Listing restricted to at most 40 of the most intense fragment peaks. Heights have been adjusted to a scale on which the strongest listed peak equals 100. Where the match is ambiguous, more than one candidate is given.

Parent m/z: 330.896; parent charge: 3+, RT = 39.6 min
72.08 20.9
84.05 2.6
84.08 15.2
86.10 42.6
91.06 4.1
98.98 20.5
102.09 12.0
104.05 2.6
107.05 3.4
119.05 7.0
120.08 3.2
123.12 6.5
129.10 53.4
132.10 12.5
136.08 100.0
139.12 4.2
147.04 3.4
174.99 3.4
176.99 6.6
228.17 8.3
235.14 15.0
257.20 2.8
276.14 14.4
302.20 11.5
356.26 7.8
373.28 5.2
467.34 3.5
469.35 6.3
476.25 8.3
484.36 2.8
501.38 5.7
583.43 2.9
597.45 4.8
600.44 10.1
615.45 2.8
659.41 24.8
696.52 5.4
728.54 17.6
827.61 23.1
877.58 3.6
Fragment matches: 132.10 is y1+ +L | 373.28 is y3+ +KI | 501.38 is y4+ +K | 600.44 is y5+ +V | 728.54 is y6+ +K | 827.61 is y7+ +V | 356.26 is y6-NH3++ | 235.14 is a2+ | 228.17 is internal-VK | 257.20 is internal-KK | 469.35 is internal-VKKI | 484.36 is internal-KVKK | 72.08 is imm V | 84.08 is imm K-NH3 | 86.10 is imm L/I | 136.08 is imm Y
Leading candidate: YVKVKKIL
Certainty: confident, 98%
PTMs: none
Molecular formula: C49H87N11O10
Backbone bonds with an ion: 6 of 7
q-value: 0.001
Protein match: Inactive serine/threonine-protein kinase TEX14 (TEX14, Q8IWB6)
Residues: 36-43

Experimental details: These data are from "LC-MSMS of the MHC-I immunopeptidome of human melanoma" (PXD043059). Sample: Homo sapiens. The sample: extract: MHC class I immunoprecipitated peptides. Keep in mind that nobody digested this sample with a protease before measuring it. The data come from orbitrap.